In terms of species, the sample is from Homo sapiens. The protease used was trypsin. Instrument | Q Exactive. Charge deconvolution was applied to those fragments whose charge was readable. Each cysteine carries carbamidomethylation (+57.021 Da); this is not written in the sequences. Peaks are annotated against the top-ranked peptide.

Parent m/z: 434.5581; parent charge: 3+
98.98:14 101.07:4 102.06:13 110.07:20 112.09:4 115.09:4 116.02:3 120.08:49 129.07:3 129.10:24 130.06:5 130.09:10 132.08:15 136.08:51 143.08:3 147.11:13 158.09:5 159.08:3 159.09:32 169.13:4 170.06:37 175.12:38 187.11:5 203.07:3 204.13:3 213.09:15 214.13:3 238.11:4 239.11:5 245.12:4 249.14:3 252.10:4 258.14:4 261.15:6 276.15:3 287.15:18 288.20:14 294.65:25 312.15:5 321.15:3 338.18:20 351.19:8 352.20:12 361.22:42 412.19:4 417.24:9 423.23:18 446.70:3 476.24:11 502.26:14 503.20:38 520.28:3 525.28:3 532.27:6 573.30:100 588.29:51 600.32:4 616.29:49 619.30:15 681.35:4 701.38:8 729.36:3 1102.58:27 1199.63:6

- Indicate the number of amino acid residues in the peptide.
  Residues: 11.

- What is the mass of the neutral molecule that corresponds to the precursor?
  Result 1300.652 Da; calc: (m/z − 1.00728) × 3.

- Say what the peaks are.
  102.06 immonium E; 112.09 immonium R-NH3; 158.09 y1-NH3; 175.12 y1; 214.13 b2; 245.12 y2-NH3; 252.10 b4(2+); 287.15 y5(2+); 312.15 int. PDV; 361.22 y3; 476.24 y4; 503.20 b4; 573.30 y5; 588.29 a5; 616.29 b5

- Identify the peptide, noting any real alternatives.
  GRECIIPDVSR - 99%